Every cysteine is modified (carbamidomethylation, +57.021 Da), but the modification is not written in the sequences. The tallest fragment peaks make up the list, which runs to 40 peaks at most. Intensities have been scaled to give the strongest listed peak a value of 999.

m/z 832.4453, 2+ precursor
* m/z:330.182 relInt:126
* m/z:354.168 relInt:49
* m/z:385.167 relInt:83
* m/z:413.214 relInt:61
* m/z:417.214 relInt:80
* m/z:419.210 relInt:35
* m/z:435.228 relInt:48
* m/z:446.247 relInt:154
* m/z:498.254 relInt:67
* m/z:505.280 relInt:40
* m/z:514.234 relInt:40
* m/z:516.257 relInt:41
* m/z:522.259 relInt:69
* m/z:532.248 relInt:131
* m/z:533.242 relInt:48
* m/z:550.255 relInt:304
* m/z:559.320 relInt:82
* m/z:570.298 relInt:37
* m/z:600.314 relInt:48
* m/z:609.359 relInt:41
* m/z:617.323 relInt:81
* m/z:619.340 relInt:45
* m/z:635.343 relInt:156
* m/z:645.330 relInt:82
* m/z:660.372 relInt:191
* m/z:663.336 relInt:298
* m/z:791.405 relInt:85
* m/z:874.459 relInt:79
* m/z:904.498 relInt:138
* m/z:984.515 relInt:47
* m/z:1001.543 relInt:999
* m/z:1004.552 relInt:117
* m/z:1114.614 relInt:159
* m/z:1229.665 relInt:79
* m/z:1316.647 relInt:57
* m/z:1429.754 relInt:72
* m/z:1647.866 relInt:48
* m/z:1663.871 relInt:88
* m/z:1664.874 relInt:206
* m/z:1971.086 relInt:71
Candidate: FSLSDLPIMTLGANGK - near certain
Modifications: none | Monoisotopic mass: 1662.8651 Da | Error: +6.6 ppm | Neutral mass: 1662.876 Da | Order not shown by the fragments: F1-S2, L3-S4, L11-K16
What each peak is: {"y10": 1001.543, "b5": 550.255, "b6": 663.336, "y7": 660.372, "y11": 1114.614, "a6": 635.343, "y9": 904.498, "b5-H2O": 532.248, "b3-H2O": 330.182, "precursor": 1663.871, "y8": 791.405, "y6": 559.320, "b6-H2O": 645.330, "b4-H2O": 417.214, "y12": 1229.665, "y14": 1429.754, "a5": 522.259, "b4": 435.228, "y10-NH3": 984.515}

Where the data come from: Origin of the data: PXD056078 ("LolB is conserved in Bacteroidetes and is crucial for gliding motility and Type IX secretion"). Sample species: Flavobacterium johnsoniae. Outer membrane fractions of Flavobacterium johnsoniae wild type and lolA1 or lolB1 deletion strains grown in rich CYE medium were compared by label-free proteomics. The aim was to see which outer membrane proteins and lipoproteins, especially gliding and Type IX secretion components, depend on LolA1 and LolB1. Cleaved with trypsin. MS/MS acquired on timsTOF Pro.